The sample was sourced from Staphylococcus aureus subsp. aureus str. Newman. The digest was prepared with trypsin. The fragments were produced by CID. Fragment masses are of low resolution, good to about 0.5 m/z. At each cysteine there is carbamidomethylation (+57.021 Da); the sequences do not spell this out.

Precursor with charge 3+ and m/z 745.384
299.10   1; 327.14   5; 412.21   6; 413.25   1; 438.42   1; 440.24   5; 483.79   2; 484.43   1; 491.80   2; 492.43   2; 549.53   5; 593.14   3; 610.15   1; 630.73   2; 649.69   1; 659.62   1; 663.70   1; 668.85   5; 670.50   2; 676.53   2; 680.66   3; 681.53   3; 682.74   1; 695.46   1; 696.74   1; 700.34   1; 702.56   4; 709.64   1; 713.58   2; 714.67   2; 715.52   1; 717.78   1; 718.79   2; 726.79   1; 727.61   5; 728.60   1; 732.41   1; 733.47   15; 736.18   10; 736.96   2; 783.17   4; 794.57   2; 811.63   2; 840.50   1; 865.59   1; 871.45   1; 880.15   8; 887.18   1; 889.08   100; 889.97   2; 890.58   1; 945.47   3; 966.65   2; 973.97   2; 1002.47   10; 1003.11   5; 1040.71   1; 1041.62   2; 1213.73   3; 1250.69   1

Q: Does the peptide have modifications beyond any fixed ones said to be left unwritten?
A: Yes. Present: a heavy SILAC label on K10, a heavy SILAC label on K19 and a heavy SILAC label on K20.

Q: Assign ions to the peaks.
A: 483.79: y8++, 783.17: y13++, 889.08: y15++ +PD, 593.14: y15+++, 945.47: y16++ +L, 1002.47: y18++ +GG, 668.85: y18+++, 702.56: y19+++ +T, 670.50: b7+, 549.53: y4-H2O+, 880.15: y15-H2O++, 327.14: b4-H2O+, 440.24: b5-H2O+

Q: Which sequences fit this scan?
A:
1. ETGGLPDAEK(+8)FDTAINEFK(+8)K(+8) (99%)

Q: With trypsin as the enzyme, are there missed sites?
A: None present.

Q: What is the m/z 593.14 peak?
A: The ion at m/z 593.14 is y15+++, corresponding to the last 15 residues (PDAEKFDTAINEFKK), charge 3+.